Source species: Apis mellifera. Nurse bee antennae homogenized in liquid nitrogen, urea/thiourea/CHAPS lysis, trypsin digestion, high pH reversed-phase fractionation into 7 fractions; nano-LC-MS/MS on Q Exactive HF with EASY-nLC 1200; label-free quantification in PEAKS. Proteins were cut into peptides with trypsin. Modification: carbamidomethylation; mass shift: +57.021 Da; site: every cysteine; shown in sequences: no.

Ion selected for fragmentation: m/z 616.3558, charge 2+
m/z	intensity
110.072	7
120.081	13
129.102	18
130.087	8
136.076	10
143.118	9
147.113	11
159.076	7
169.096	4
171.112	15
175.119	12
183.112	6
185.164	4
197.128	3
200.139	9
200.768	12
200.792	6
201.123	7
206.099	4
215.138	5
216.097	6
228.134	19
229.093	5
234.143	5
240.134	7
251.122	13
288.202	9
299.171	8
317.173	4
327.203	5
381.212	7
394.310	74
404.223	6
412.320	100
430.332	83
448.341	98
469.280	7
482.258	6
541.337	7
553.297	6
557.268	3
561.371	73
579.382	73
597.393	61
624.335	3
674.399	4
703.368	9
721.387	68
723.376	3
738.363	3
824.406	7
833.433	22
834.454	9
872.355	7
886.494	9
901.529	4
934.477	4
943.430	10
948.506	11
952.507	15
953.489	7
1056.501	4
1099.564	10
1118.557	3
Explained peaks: 147.11 y1+ +K, 381.21 y3+ +SF, 482.26 y4+ +T, 553.30 y5+ +A, 624.34 y6+ +A, 721.39 y7+ +P, 948.51 y9+ +NL, 171.11 b2+ +VA, 129.10 y1-H2O+, 130.09 y1-NH3+, 143.12 a2+, 120.08 immonium F
Peptide: VALNLPAATSFK
Estimated confidence: confident, 99%
Formula: C57H94N14O16
Theoretical neutral mass: 1230.6972 Da
Error: -0.1 ppm
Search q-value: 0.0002
Source protein: Bifunctional purine biosynthesis protein ATIC (412467, A0A7M7R851)
Protein's organism: Apis mellifera
Neutral mass: 1230.697 Da
Order taken from the database: V1-A2, N4-L5, S10-F11